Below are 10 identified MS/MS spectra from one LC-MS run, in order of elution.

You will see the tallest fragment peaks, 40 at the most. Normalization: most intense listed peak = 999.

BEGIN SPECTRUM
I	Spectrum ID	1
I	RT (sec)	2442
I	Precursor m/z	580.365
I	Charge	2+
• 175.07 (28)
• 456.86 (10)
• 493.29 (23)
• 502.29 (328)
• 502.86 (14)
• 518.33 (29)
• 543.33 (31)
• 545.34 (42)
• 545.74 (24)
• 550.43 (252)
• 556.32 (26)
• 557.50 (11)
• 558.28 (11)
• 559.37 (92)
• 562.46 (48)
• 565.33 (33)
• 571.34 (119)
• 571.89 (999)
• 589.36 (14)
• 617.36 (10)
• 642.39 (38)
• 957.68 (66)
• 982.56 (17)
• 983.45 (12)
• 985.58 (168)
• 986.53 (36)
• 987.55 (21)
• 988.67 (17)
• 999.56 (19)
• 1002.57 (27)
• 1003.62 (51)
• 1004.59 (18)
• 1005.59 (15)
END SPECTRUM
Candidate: (+304.21)-GRVPASIR, very likely
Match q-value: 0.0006; Protein: Histone protein Lsr2 (KY5_4486, A0A291QDE4); Protein positions: 97-104
Fragment assignments: 985.58 b7; 571.34 precursor-H2O++; 957.68 a7; 642.39 y6; 986.53 b7 isotope; 543.33 y5; 518.33 b2; 175.07 y1; 493.29 b7++; 589.36 a3; 617.36 b3

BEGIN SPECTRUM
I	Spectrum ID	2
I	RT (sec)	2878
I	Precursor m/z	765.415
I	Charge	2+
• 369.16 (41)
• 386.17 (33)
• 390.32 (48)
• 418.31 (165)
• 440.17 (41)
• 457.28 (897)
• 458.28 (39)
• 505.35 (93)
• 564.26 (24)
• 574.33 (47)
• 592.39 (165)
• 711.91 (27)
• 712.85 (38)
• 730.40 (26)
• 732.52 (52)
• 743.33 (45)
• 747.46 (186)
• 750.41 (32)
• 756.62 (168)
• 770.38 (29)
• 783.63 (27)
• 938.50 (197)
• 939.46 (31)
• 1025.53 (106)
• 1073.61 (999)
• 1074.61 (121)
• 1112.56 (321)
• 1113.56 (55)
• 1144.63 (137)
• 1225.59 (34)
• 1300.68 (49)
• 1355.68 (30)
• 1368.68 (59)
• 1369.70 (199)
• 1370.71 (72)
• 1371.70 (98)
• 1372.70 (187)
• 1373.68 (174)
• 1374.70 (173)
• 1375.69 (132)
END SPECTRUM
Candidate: (+304.21)-LSSPAPTDAPNR, near certain
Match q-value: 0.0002; Protein: HTH gntR-type domain-containing protein (KY5_2987, A0A291Q943); Protein positions: 222-233
Fragment assignments: 1073.61 b8; 457.28 y4; 1112.56 y11; 938.50 y9; 756.62 precursor-H2O++; 592.39 b3; 418.31 b1; 1144.63 b9; 1074.61 b8 isotope; 1025.53 y10; 505.35 b2; 1113.56 y11 isotope; 732.52 a5; 390.32 a1; 574.33 b3-H2O; 440.17 y4-NH3; 369.16 y3-NH3; 458.28 y4 isotope; 386.17 y3; 939.46 y9 isotope; 1355.68 b11; 770.38 y7; 564.26 a3

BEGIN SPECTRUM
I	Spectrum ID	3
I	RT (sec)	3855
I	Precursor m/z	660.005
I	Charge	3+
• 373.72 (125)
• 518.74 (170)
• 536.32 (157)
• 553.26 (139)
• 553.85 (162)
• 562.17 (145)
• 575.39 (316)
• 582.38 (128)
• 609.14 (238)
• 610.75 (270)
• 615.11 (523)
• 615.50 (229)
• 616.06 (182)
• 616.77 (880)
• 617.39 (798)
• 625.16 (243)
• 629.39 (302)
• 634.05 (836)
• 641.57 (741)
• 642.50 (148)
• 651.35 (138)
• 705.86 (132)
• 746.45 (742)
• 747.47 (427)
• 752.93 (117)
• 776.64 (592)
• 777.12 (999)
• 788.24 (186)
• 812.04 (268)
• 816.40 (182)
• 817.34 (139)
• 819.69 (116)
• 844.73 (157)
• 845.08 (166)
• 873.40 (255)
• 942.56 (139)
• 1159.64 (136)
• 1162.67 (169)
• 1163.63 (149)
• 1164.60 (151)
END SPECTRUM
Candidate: (+304.21)-C(+57.02)APIPVYGPEGTEQR, very likely
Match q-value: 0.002; Protein: Metal-dependent hydrolases of the beta-lactamase superfamily III (KY5_3046c, A0A291Q9F6); Protein positions: 84-98
Fragment assignments: 616.77 y11++; 746.45 b4; 747.47 b4 isotope; 873.40 y8; 816.40 y7; 518.74 y9++; 1162.67 b8; 536.32 b2; 1163.63 b8 isotope; 942.56 b6; 553.26 b7++

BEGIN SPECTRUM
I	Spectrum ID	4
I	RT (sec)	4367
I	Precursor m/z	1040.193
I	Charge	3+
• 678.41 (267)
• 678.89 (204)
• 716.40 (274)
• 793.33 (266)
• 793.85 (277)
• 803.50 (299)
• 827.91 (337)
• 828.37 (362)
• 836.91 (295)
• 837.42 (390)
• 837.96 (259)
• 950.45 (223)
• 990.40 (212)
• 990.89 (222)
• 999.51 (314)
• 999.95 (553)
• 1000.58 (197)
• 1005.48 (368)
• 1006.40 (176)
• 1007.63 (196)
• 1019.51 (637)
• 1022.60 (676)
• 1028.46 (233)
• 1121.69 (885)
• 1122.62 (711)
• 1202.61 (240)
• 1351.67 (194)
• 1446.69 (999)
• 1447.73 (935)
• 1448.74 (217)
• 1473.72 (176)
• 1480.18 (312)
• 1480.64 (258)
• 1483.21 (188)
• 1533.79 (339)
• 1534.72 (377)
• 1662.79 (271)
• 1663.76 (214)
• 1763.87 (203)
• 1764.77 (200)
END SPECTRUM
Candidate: (+304.21)-LTGQVFGNPHTESPASTASTDLVEEAR, very likely
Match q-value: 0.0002; Protein: Molybdenum cofactor sulfurase (KY5_0639c, A0A291Q2E4); Protein positions: 50-76
Fragment assignments: 1446.69 y14; 1447.73 y14 isotope; 1121.69 b8; 1122.62 b8 isotope; 1019.51 y9; 999.95 y19++; 837.42 b13++; 1534.72 y15 isotope; 1533.79 y15; 827.91 b13-H2O++; 803.50 b5; 793.85 b12++; 716.40 y6; 1662.79 y16; 678.41 b10++; 1663.76 y16 isotope; 1763.87 y17; 1764.77 y17 isotope; 1007.63 b7

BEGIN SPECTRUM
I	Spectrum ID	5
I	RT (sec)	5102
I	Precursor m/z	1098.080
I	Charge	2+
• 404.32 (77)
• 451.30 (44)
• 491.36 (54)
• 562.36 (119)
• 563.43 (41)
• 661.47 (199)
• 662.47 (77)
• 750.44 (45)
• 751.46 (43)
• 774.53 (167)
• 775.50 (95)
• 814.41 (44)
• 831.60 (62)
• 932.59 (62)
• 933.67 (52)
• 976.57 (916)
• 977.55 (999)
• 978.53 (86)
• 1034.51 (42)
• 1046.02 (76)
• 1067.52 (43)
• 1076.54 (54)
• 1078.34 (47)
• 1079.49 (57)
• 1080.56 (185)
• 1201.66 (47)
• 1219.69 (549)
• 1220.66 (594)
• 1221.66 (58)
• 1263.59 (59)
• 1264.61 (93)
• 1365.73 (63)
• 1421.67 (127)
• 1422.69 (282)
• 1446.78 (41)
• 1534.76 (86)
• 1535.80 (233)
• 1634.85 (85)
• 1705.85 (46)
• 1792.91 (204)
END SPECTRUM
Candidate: (+304.21)-VSAVLGTGDDPEVAEYLR, near certain
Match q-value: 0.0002; Protein: Alpha/beta hydrolase fold (KY5_7104, A0A291QKM5); Protein positions: 159-176
Fragment assignments: 976.57 y8; 1219.69 b10; 661.47 b4; 774.53 b5; 1421.67 y13; 562.36 b3; 775.50 b5 isotope; 1534.76 y14; 404.32 b1; 662.47 b4 isotope; 932.59 b7; 831.60 b6; 1263.59 y11; 491.36 b2; 1201.66 b10-H2O; 750.44 y6; 451.30 y3; 563.43 b3 isotope

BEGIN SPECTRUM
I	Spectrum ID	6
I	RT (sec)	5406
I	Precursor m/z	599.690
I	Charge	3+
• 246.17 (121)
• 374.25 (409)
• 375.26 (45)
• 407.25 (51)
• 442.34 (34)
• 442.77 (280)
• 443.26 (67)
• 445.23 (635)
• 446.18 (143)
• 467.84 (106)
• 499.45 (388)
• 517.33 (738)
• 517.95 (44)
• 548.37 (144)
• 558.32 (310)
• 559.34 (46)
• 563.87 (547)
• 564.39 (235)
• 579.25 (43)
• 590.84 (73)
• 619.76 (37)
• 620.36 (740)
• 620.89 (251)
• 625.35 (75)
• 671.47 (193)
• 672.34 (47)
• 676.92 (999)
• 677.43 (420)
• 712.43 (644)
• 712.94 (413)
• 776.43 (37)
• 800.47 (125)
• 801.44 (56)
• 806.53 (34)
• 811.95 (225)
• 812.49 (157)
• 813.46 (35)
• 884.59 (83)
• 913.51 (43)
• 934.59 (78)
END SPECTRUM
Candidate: (+304.21)-ATAPPAALELLAQAR, near certain
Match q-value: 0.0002; Protein: SAV-6107-like HEPN domain-containing protein (KY5_2079c, A0A291Q6I8); Protein positions: 35-49
Fragment assignments: 676.92 b11++; 620.36 b10++; 712.43 b12++; 445.23 y4; 563.87 b9++; 374.25 y3; 499.45 b8++; 558.32 y5; 442.77 b7++; 811.95 b14++; 671.47 y6; 548.37 b3; 446.18 y4 isotope; 800.47 y7; 246.17 y2; 884.59 b7; 625.35 y12++; 801.44 y7 isotope; 672.34 y6 isotope; 559.34 y5 isotope; 375.26 y3 isotope; 913.51 y8; 776.43 b13++

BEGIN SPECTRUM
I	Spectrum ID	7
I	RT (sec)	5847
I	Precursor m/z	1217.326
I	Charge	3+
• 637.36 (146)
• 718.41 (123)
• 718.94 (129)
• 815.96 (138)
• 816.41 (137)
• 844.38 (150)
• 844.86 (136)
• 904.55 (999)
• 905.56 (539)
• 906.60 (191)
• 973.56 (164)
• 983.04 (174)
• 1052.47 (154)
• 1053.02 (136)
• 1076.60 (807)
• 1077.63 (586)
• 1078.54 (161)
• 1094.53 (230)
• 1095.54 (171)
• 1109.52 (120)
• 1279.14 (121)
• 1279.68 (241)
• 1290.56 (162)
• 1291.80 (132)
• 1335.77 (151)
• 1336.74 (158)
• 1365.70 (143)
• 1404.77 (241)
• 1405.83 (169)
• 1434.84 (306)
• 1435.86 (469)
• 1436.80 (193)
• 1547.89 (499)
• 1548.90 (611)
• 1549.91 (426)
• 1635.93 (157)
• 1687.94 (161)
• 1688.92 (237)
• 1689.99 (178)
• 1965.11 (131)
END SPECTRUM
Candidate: (+304.21)-LIDEYGVQLVISAGNSGPGANTIGDPGLADK(+304.21), very likely
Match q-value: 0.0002; Protein: Outer membrane stress sensor protease DegS (KY5_2774, A0A291Q840); Protein positions: 466-496
Fragment assignments: 904.55 y6; 1076.60 y8; 1077.63 y8 isotope; 905.56 y6 isotope; 1547.89 b11; 1434.84 b10; 1404.77 y11; 1688.92 b13-NH3; 1094.53 b7; 1689.99 b13-NH3 isotope; 1095.54 b7 isotope; 1405.83 y11 isotope; 1687.94 b13-H2O; 1336.74 b9 isotope; 1052.47 y20++; 1335.77 b9; 844.38 y15++; 637.36 y3; 1279.14 y24++ or b23-H2O++

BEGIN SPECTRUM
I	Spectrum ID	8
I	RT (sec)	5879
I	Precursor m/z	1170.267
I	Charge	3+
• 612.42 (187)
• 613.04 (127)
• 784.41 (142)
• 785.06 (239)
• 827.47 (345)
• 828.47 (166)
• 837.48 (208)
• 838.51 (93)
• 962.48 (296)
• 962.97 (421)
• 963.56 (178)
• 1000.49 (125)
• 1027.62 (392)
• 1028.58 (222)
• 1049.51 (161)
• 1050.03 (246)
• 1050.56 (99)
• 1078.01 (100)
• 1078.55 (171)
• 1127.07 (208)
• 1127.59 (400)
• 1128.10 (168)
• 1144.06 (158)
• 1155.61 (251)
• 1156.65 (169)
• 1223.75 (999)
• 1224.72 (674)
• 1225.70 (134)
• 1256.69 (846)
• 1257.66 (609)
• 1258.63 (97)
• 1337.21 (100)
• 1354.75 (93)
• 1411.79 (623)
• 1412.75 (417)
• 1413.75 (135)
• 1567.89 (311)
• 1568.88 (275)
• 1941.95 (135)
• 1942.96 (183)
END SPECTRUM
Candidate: (+304.21)-ANSFIGNFTPEDGSTVGVGMPVSINFDK(+304.21), very likely
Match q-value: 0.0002; Protein: Putative lipoprotein (KY5_5078, A0A291QF03); Protein positions: 149-176
Fragment assignments: 1223.75 y8; 1256.69 b9; 1224.72 y8 isotope; 1411.79 y10; 1257.66 b9 isotope; 962.97 b16-H2O++; 1412.75 y10 isotope; 1027.62 y6; 827.47 y4; 1567.89 y12; 1568.88 y12 isotope; 1155.61 b8; 1028.58 y6 isotope; 837.48 b5; 1127.07 y19++; 612.42 y8++; 1942.96 b16 isotope; 1156.65 b8 isotope; 828.47 y4 isotope; 1049.51 b18++; 784.41 y12++; 1941.95 b16; 1000.49 b17++; 1078.01 b19++; 1354.75 y9; 838.51 b5 isotope

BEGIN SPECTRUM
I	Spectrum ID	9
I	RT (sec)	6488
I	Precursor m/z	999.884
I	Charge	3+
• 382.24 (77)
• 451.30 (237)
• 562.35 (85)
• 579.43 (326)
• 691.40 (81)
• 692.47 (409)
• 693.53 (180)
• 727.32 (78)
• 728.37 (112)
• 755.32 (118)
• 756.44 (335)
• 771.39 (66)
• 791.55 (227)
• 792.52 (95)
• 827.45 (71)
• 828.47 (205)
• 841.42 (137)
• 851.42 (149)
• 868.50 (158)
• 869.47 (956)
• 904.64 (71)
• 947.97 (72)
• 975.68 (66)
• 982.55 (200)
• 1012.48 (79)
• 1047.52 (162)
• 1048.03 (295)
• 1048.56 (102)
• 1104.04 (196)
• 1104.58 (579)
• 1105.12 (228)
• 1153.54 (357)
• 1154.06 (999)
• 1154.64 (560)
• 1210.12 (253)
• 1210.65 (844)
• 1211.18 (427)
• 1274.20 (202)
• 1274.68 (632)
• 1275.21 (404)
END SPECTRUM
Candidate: (+304.21)-HDVDPNEVVAVGDEIEALVLQK(+304.21), near certain
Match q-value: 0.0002
Fragment assignments: 1154.06 b19++; 1210.65 b8; 692.47 y3; 579.43 y2; 1210.12 b20++; 451.30 y1; 1105.12 y18-H2O++; 791.55 y4; 1274.20 b21++; 982.55 b6; 1104.04 b18++; 693.53 y3 isotope; 1047.52 b17++; 868.50 b5; 851.42 b5-NH3; 792.52 y4 isotope; 562.35 y2-NH3; 1012.48 b16++; 947.97 b15++; 904.64 y5; 975.68 y6; 771.39 b4

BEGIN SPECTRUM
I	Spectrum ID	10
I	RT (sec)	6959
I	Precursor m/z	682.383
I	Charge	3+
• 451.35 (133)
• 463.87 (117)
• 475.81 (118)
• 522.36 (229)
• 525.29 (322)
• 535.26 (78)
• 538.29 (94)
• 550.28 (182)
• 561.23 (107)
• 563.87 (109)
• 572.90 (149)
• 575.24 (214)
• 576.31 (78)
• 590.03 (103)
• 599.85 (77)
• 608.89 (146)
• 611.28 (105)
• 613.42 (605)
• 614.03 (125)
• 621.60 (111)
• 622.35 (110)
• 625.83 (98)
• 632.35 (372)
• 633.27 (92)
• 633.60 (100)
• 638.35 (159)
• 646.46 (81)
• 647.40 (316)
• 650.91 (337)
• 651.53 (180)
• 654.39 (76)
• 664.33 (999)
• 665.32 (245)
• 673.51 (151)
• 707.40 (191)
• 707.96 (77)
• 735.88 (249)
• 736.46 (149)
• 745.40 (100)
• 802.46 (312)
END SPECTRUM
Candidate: (+304.21)-EAPGLTAVTVGLGWDVR, very likely
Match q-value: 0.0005
Fragment assignments: 613.42 b10-H2O++; 632.35 y5; 650.91 b11++; 802.46 y7; 735.88 b13++; 522.36 b8++; 575.24 y4; 707.40 b12++; 572.90 b9++; 451.35 y8++; 622.35 b10++; 745.40 y6; 633.27 y5 isotope; 576.31 y4 isotope

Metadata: The sample comes from Streptomyces formicae. The enzyme used for digestion was trypsin. Data were collected with CID fragmentation on Orbitrap Eclipse. MS2 resolution: low (0.5 m/z tolerance).